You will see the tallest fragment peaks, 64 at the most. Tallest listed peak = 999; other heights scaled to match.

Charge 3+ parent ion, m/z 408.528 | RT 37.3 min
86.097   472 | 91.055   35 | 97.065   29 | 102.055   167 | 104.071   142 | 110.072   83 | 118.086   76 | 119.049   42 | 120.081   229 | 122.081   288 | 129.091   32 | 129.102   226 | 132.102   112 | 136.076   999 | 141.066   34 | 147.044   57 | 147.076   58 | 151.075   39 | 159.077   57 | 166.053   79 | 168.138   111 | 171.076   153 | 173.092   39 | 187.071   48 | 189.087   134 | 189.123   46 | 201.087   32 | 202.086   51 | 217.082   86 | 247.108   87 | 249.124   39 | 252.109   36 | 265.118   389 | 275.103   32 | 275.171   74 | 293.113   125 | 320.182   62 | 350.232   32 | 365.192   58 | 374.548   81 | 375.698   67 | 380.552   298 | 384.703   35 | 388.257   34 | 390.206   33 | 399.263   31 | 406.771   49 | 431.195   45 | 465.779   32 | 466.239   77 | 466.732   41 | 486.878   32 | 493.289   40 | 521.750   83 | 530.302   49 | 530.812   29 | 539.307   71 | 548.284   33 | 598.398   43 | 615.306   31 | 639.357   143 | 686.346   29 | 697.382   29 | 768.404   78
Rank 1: YEYEGGHIKGA (high)
Modifications: none
Theoretical neutral mass: 1222.5619 Da
Intensity explained: 50%
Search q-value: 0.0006
Observed mass: 1222.562 Da
Annotation:
136.076  imm. Y
86.097  imm. L/I
265.118  a2
102.055  imm. E
639.357  y7
293.113  b2
110.072  imm. H
521.750  y10-H2O²⁺
768.404  y8
466.239  y9²⁺
275.171  y3
375.698  y8-H2O²⁺
320.182  y7²⁺
147.076  y2
365.192  int GGHI
159.077  int EG-CO
187.071  int EG
252.109  int GGH
384.703  y8²⁺
388.257  y4
275.103  b2-H2O

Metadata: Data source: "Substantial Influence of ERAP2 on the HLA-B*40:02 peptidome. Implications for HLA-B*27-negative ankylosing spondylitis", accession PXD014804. Sampled organism(s): Homo sapiens. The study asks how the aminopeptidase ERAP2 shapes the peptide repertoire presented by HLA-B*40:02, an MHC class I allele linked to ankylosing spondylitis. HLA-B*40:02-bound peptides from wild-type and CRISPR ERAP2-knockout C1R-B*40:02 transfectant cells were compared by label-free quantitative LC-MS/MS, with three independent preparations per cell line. Experimental condition: strain: HMy2.C1R transfected with HLA-B*40:02; material: B lymphoblastoid cells; extract: HLA class I-bound peptides (W6/32 immunoaffinity, acid elution). The analysis was done without digesting the sample with a protease. Spectra were recorded on Q Exactive using HCD fragmentation.